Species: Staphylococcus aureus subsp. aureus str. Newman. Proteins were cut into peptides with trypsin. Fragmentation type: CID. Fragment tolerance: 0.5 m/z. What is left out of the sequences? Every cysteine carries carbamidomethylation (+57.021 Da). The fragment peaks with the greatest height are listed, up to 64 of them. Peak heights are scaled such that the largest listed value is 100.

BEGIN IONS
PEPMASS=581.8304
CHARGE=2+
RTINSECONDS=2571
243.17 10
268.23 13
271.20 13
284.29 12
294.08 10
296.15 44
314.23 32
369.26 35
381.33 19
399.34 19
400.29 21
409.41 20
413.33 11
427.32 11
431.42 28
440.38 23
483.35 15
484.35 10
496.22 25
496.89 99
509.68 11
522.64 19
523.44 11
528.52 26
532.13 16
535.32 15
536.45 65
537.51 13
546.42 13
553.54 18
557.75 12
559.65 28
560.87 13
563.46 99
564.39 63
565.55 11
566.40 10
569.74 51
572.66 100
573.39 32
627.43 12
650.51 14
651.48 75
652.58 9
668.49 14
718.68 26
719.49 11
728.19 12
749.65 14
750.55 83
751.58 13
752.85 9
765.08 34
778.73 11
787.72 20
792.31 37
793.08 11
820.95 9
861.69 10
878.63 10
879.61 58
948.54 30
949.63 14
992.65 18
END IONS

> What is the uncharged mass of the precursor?
Mass (neutral) 1161.646 Da, computed as (m/z − 1.00728) × 2.

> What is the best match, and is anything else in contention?
  GLLEVDK(+8.01)QSR(+10.01) 0.99

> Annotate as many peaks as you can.
284.29 b3; 400.29 y3; 413.33 b4; 440.38 y7 2+; 496.89 y8 2+; 536.45 y4; 537.51 y4 isotope; 553.54 y9 2+; 572.66 precursor-H2O 2+; 627.43 b6; 651.48 y5; 652.58 y5 isotope; 750.55 y6; 751.58 y6 isotope; 879.61 y7; 992.65 y8

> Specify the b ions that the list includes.
b3, b4 and b6.

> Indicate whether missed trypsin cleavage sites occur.
No site was missed.

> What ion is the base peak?
Peak at m/z 572.66, assigned precursor-H2O 2+: the whole peptide after loss of water.